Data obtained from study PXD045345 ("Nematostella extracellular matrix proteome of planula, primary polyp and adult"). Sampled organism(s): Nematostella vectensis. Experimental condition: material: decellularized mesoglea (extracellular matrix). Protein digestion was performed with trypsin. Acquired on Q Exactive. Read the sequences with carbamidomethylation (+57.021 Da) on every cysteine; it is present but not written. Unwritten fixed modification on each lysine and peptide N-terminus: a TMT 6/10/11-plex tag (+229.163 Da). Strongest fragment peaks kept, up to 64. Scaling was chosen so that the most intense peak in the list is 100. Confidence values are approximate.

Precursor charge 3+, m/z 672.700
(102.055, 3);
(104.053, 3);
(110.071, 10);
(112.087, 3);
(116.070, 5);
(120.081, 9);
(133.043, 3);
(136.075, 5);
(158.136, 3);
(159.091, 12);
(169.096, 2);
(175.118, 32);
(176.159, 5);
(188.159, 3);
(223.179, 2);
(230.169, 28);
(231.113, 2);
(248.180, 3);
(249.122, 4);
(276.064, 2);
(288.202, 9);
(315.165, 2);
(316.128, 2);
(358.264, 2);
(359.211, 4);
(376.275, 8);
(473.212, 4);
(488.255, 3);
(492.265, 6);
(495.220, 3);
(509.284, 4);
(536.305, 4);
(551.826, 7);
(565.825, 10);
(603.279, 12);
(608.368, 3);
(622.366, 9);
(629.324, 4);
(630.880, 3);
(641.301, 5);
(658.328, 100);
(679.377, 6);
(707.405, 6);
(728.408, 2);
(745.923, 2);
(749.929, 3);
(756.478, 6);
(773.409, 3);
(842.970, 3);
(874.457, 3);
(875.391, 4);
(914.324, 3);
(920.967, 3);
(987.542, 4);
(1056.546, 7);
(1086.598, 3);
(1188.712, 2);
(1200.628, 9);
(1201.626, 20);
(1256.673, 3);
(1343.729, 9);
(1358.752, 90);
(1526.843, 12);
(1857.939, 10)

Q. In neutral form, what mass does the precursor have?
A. First m/z − 1.00728, then × 3: 2015.078 Da.

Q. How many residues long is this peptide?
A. Its length is 13 residues.

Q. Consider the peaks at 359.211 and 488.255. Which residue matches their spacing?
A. The match is glutamate (E): gap 129.044, residue mass 129.043.

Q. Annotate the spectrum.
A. 175.118 -> y1; 658.328 -> y5; 1056.546 -> y9; 707.405 -> y10++; 359.211 -> b1; 488.255 -> b2; 603.279 -> b3; 509.284 -> b5++; 565.825 -> b6++; 622.366 -> b7++; 1358.752 -> b8; 728.408 -> b9++; 1526.843 -> b10; 473.212 -> y3-NH3; 641.301 -> y5-NH3; 169.096 -> int. PA; 316.128 -> int. WE; 102.055 -> imm. E; 112.087 -> imm. R-NH3; 159.091 -> imm. W; 230.169 -> whole tag

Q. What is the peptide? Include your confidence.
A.
- EEDKGLLDPAWER [0.99]

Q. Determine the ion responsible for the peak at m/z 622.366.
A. The ion observed at m/z 622.366 is b7++. It represents the first 7 residues (EEDKGLL), charge 2+.

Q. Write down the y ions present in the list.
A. y1, y5, y9 and y10.